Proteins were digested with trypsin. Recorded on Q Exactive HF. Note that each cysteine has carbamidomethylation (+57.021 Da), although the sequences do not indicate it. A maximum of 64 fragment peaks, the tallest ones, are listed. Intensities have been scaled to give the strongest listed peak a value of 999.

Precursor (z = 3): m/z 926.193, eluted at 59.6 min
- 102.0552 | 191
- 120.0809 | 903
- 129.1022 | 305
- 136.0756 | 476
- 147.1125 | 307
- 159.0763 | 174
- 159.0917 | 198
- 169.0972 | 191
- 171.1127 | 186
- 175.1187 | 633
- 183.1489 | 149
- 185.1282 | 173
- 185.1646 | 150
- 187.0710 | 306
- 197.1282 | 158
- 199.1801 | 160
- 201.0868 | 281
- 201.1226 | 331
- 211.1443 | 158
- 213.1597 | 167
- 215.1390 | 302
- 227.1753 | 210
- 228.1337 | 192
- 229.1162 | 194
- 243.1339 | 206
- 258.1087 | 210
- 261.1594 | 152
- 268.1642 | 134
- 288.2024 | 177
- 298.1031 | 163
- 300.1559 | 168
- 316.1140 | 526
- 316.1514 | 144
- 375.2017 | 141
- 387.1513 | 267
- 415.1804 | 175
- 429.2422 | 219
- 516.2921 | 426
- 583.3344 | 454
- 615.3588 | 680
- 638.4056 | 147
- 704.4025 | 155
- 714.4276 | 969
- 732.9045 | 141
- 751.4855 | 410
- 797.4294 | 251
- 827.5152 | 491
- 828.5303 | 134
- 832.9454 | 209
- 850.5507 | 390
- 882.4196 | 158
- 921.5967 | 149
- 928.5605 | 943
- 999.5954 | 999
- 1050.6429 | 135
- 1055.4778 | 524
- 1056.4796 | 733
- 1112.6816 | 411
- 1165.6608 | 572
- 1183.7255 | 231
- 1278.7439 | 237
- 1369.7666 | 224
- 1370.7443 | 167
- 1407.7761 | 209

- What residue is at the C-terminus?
  Arginine (R)

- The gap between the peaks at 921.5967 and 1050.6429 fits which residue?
  The two peaks differ by 129.0462; this matches glutamate (E), residue mass 129.0426.

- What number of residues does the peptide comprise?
  Peptide length = 26 residues.

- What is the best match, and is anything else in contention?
  ASRPLLIVAEDIEGEALATLVVNNIR
P(correct): 99%

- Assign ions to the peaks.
  - 999.60: y9
- 714.43: y6
- 928.56: y8
- 615.36: y5
- 175.12: y1
- 1165.66: b11
- 827.52: y7
- 583.33: b11²⁺
- 516.29: y4
- 1112.68: y10
- 751.49: b7
- 850.55: b8
- 215.14: TL internal
- 201.09: AE internal
- 797.43: b15²⁺
- 1278.74: b12
- 1183.73: y11
- 1369.77: y13
- 227.18: LL internal
- 258.11: GEA internal
- 1407.78: b13
- 832.95: b16²⁺
- 243.13: IE internal
- 228.13: NI internal
- 102.06: imm(E)
- 171.11: VA internal
- 288.20: y2
- 415.18: VAED internal
- 159.08: b2
- 185.13: AL internal
- 300.16: VAE internal
- 213.16: IV internal
- 199.18: LL-CO internal
- 197.13: TL-H2O internal
- 211.14: PL internal
- 704.40: b13²⁺
- 185.16: IV-CO internal
- 921.60: b9
- 183.15: PL-CO internal
- 638.41: b6
- 732.90: b14²⁺
- 1050.64: b10
Probably mixed in: DAEAYLGEAVTNAVITVPAYFSDAER, charge 3, m/z 924.78; its peaks: b2 187.07, b3 316.11, y3 375.20, b4 387.15, y9 1055.48